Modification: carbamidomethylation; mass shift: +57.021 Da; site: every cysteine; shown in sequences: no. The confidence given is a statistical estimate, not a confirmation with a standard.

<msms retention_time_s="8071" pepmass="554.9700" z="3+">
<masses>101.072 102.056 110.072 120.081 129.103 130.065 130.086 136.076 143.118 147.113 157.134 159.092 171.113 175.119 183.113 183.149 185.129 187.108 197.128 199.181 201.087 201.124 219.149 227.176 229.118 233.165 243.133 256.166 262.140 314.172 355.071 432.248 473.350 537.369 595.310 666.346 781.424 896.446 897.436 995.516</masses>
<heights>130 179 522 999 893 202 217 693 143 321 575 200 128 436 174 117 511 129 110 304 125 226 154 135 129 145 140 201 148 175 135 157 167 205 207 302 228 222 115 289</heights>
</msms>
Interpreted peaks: 175.119 = y1 +R, 781.424 = y6, 896.446 = y7 +D, 995.516 = y8 +V, 185.129 = b2 +IA, 256.166 = b3 +A, 157.134 = a2, 314.172 = ALE internal, 102.056 = imm(E), 136.076 = imm(Y)
Potential peptides: {"IAALEAVVDYTKVDR": 0.90}
Precursor error: -6.4 ppm
Explained intensity: 33%
Backbone bonds with an ion: 6 of 14
Protein's organism: Homo sapiens
Order not shown by the fragments: I1-A2, L4-V7, Y10-D14

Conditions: The sample is from Homo sapiens. Sample conditions: material: peripheral blood mononuclear cells; treatment: inflammatory stimulation plus dexamethasone; extract: nuclear proteins; method: Q Exactive LC-MS/MS. Cleaved with trypsin. The peptide ions were fragmented by HCD.